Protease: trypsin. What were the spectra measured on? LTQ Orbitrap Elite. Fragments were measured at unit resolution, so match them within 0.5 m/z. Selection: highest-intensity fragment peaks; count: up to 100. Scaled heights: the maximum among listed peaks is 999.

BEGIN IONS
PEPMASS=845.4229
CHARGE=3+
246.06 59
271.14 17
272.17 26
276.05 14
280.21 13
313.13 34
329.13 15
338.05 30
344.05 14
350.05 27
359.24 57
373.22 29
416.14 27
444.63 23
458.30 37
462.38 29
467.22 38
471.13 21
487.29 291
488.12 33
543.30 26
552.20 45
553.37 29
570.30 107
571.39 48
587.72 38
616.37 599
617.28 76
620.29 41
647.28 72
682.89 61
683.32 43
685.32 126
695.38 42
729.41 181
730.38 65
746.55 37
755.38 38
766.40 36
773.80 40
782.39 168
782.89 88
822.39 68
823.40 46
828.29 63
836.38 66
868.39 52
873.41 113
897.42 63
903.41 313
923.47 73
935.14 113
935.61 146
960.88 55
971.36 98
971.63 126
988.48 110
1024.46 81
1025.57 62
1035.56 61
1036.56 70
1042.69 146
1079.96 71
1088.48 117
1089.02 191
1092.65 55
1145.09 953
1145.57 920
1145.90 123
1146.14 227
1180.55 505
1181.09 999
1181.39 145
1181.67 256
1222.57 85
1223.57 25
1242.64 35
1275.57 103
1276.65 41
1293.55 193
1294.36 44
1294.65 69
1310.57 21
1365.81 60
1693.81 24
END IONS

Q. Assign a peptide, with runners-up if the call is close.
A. LSQQLDGMDYAAAQAELLEQIAR (99%)

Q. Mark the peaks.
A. 246.06 = y2+ +AR, 359.24 = y3+ +I, 487.29 = y4+ +Q, 616.37 = y5+ +E, 729.41 = y6+ +L, 971.63 = y8+ +EL, 1042.69 = y9+ +A, 329.13 = b3+ +LSQ, 570.30 = b5+ +QL, 685.32 = b6+ +D, 873.41 = b8+ +GM, 988.48 = b9+ +D, 1222.57 = b11+ +YA, 1293.55 = b12+ +A, 647.28 = b12++, 682.89 = b13++ +A, 782.39 = b15++ +QA, 903.41 = b17++ +EL, 1024.46 = b19++ +LE, 1088.48 = b20++ +Q, 1145.09 = b21++ +I, 1180.55 = b22++ +A, 822.39 = y15-H2O++, 971.36 = b9-NH3+, 1275.57 = b12-H2O+, 488.12 = y4+ isotope, 571.39 = b5+ isotope, 617.28 = y5+ isotope, 730.38 = y6+ isotope, 1223.57 = b11+ isotope, 1276.65 = b12-H2O+ isotope, 1294.36 = b12+ isotope

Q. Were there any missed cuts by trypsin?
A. No missed cleavages.